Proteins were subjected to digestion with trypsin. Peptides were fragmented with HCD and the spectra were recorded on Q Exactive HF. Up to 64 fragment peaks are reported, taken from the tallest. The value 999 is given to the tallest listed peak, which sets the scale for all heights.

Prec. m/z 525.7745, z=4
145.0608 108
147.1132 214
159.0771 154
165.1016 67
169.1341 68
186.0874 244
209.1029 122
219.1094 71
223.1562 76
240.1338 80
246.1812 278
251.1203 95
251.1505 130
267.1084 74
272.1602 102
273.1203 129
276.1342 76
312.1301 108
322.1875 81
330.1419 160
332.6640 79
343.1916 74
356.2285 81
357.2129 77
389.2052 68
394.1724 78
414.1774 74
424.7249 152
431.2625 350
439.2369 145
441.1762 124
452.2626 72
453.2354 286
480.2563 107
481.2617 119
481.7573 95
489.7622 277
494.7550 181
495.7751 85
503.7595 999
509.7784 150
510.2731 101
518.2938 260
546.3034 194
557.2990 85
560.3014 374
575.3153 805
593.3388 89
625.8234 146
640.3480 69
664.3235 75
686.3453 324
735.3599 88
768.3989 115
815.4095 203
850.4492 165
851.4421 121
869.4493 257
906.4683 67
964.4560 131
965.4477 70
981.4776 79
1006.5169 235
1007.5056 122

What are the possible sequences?
  TGLAHLFEHLMFQGSGQVK (confident, 99%)

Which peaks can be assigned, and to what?
- 503.76: b9 2+
- 575.32: y6
- 560.30: b10 2+
- 431.26: y4
- 686.35: y7-NH3
- 246.18: y2
- 518.29: y5
- 869.45: b8
- 186.09: int(QG)
- 1006.52: b9
- 147.11: y1
- 494.76: b9-H2O 2+
- 850.45: y8
- 330.14: int(QGSG)
- 159.08: b2
- 625.82: b11 2+
- 964.46: y9-NH3
- 251.15: int(HL)
- 273.12: int(QGS)
- 209.10: int(AH)
- 851.44: b8-H2O
- 145.06: int(GS)
- 480.26: b5
- 272.16: b3
- 593.34: b6
- 557.30: y6-H2O
- 322.19: int(LAH)
- 356.23: y3-H2O
- 981.48: y9
- 357.21: y3-NH3
- 276.13: int(FQ)
- 223.16: int(HL-CO)
- 414.18: int(FEH)
- 267.11: int(EH)
- 452.26: a5

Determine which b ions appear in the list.
b2, b3, b5, b6, b8, b9, b10 and b11.

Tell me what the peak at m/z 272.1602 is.
Identity of m/z 272.1602: b3 - the first 3 residues (TGL), charge 1+.